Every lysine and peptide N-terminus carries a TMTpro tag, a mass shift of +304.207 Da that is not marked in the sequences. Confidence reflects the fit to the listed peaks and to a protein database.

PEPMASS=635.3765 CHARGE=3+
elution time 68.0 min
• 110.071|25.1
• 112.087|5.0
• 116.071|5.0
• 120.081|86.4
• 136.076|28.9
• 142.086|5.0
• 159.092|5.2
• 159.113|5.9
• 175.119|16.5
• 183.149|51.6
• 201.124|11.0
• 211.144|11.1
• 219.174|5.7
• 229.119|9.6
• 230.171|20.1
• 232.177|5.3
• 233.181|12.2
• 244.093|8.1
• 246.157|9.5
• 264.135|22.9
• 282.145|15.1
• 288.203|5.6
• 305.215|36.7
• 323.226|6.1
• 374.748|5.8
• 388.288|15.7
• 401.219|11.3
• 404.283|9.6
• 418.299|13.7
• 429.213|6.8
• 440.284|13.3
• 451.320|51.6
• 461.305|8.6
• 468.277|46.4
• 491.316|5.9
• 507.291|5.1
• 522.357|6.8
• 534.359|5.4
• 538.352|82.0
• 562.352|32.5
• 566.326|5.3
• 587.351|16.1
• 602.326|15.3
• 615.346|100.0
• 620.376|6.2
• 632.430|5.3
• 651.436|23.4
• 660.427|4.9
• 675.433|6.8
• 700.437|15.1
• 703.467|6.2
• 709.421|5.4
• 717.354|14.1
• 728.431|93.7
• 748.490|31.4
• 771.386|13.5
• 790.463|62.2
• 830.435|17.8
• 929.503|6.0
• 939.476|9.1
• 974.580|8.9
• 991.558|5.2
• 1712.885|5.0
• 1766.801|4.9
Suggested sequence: YFLPPSFPISK - 0.99
Mods: only the fixed ones
Formula: C82[13C]14H144N14[15N]4O21
Theoretical neutral mass: 1903.1105 Da
Precursor mass error: -1.5 ppm
Bonds covered: 7 of 10
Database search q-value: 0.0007
Taxon: Homo sapiens
Measured neutral mass: 1903.108 Da
Peak labels: y1 at 451.320, y2 at 538.352, y3 at 651.436, y4 at 748.490, y4++ at 374.748, b1 at 468.277, b2 at 615.346, b3 at 728.431, b6-H2O at 991.558, a1 at 440.284, a2 at 587.351, a3 at 700.437, internal LP-CO at 183.149, internal IS at 201.124, internal LP at 211.144, internal PPS-H2O at 264.135, internal PPS at 282.145, internal PPSF at 429.213, immonium F at 120.081, immonium Y at 136.076, intact tag at 305.215

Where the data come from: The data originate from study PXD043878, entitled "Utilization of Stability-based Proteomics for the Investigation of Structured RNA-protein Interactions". Sample organism: Homo sapiens. Experimental condition: strain: LNCaP; material: nuclear lysate. Protease for the digest: trypsin. Instrument: Orbitrap Exploris 480 (fragmentation by HCD).